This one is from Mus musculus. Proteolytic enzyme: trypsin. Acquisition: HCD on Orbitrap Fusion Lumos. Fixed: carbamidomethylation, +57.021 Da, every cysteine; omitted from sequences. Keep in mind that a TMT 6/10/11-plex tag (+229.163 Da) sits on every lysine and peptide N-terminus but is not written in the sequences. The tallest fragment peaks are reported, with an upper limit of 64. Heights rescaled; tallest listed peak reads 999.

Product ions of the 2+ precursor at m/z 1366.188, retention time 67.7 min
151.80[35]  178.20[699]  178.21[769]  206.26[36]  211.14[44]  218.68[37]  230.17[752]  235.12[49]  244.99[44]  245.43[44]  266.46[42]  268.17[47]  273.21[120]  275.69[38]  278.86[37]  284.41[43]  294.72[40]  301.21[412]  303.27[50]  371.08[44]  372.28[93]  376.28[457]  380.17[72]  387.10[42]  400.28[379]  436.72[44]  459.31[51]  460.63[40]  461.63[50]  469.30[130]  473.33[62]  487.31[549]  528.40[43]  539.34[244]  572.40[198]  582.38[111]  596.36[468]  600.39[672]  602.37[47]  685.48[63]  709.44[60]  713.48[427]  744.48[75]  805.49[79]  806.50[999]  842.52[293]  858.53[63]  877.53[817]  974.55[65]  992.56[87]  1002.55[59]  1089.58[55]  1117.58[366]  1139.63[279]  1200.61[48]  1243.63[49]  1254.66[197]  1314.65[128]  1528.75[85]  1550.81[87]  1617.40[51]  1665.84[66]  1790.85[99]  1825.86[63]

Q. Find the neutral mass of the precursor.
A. Neutral mass: 2730.361 Da; formula: (m/z − 1.00728) × 2.

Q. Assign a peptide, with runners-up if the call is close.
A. AVSIIECDM[Oxidation]NVDFDAPLGYK (confidence 99%)

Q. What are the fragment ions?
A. 376.28: y1 +K, 539.34: y2 +Y, 596.36: y3 +G, 709.44: y4 +L, 806.50: y5 +P, 877.53: y6 +A, 992.56: y7 +D, 1139.63: y8 +F, 1254.66: y9 +D, 301.21: b1 +A, 400.28: b2 +V, 487.31: b3 +S, 600.39: b4 +I, 713.48: b5 +I, 842.52: b6 +E, 1002.55: b7 +C, 1117.58: b8 +D, 974.55: y7-18, 1550.81: y12-64, 1665.84: y13-64, 1825.86: y14-64, 469.30: b3-18, 582.38: b4-18, 1200.61: b9-64, 1314.65: b10-64, 1528.75: b12-64, 1790.85: b14-64, 273.21: a1, 372.28: a2, 459.31: a3, 572.40: a4, 685.48: a5, 1089.58: a8, 211.14: int PL, 268.17: int PLG, 230.17: cleaved tag

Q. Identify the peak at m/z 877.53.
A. The peak at m/z 877.53 is y6: the last 6 residues (APLGYK), charge 1+.

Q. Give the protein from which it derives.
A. Ubiquitin recognition factor in ER-associated degradation protein 1 (Ufd1, P70362), residues 179 to 198.

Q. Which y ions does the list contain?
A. y1, y2, y3, y4, y5, y6, y7, y8 and y9.